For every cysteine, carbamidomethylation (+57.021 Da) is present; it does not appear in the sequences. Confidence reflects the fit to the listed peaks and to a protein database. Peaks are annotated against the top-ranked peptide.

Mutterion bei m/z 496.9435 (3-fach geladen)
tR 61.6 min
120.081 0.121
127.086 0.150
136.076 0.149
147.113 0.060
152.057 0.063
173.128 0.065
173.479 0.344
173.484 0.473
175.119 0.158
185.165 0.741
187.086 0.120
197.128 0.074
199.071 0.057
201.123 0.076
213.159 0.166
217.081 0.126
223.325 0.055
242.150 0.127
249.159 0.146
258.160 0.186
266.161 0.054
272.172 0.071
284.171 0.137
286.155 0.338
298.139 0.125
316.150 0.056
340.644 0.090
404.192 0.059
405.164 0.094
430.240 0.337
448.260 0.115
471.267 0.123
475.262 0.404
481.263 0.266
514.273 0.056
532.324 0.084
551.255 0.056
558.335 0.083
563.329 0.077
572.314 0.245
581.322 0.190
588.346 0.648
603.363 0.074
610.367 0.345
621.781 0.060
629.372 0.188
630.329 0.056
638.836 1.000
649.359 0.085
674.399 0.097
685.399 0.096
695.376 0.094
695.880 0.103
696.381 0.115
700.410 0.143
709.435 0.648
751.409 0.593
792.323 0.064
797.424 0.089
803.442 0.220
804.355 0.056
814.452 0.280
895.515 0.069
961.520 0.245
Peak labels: F immonium (120.081), y1 (175.119), a2 (185.165), b2 (213.159), int(DTV-H2O) (298.139), int(DTV) (316.150), int(FNAA) (404.192), y4 (430.240), y9 2+ (481.263), y5 (558.335), y11-H2O 2+ (572.314), y11 2+ (581.322), y6 (629.372), y12 2+ (638.836), y13 2+ (695.376), y13 2+ isotope (695.880), y13 2+ 2nd isotope (696.381), y7 (700.410), y8-NH3 (797.424), y8 (814.452), y9 (961.520)
Best match: VIDTVFNAAKPASR (99%)
Molecular formula: C66H109N19O20 | Calculated mass: 1487.8096 Da | Matched intensity: 40% | Bonds covered: 10 of 13 | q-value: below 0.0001 | Source protein: Uncharacterized protein (CHLRE_16g680700v5, A8J3W1) | Organism: Chlamydomonas reinhardtii | Observed mass: 1487.809 Da
Likely interfering peptide: RVIYAAELTAQPR/3 at m/z 496.62, with y2 (272.172), y4 (471.267), b4 (532.324), b5 (603.363), b6 (674.399), y6 (685.399), b7 (803.442)

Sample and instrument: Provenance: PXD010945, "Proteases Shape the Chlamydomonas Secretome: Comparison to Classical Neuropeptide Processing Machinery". organism=Chlamydomonas reinhardtii. Experimental condition: material: soluble secretome of mating gametes; extract: SDS-PAGE gel slice, tryptic digest. The proteins were cleaved with trypsin. Instrument and fragmentation method: Orbitrap Fusion, HCD.